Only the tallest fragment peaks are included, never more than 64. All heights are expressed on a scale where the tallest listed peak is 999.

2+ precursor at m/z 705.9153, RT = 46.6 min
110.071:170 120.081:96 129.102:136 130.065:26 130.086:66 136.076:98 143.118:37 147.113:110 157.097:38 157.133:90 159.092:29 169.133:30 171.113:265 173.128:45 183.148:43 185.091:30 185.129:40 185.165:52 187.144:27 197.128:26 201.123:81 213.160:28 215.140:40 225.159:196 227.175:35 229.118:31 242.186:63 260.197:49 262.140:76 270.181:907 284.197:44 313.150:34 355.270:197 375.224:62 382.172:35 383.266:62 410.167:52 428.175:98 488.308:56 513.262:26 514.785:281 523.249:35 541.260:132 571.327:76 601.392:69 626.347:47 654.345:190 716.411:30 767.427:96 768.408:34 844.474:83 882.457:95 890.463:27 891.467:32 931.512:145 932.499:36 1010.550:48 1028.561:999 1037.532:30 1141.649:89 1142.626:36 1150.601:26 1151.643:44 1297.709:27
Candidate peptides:
#1 IGVLPSGADLIIDK - 99%
Elemental formula: C64H111N15O20
Precursor mass error: +2.2 ppm
Share of listed intensity explained: 69%
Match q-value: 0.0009
Species: Pseudoramibacter alactolyticus
Residues whose order the peaks leave open: I1-G2, G7-D9
Ions assigned:
110.071 170 none
120.081 96 none
129.102 136 y1-H2O
130.065 26 none
130.086 66 y1-NH3
136.076 98 none
143.118 37 a2
147.113 110 y1
157.097 38 internal-GV
157.133 90 none
159.092 29 none
169.133 30 none
171.113 265 b2
173.128 45 none
183.148 43 none
185.091 30 internal-PS
185.129 40 none
185.165 52 internal-VL-CO
187.144 27 none
197.128 26 none
201.123 81 internal-DL-CO
213.160 28 internal-VL
215.140 40 none
225.159 196 none
227.175 35 internal-LI
229.118 31 internal-DL
242.186 63 a3
260.197 49 none
262.140 76 y2
270.181 907 b3
284.197 44 none
313.150 34 internal-PSGA
355.270 197 a4
375.224 62 y3
382.172 35 none
383.266 62 b4
410.167 52 none
428.175 98 internal-PSGAD
488.308 56 y4
513.262 26 none
514.785 281 y10^2
523.249 35 none
541.260 132 internal-PSGADL
571.327 76 y11^2
601.392 69 y5
626.347 47 none
654.345 190 none
716.411 30 none
767.427 96 none
768.408 34 none
844.474 83 y8
882.457 95 none
890.463 27 none
891.467 32 none
931.512 145 y9
932.499 36 none
1010.550 48 y10-H2O
1028.561 999 y10
1037.532 30 none
1141.649 89 y11
1142.626 36 none
1150.601 26 none
1151.643 44 none
1297.709 27 none

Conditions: The study's record names Anaerostipes caccae and Pseudoramibacter alactolyticus. Sample conditions: material: cells; time: mid-exponential phase. Proteolytic enzyme: trypsin. Instrument: Q Exactive; fragmentation: HCD.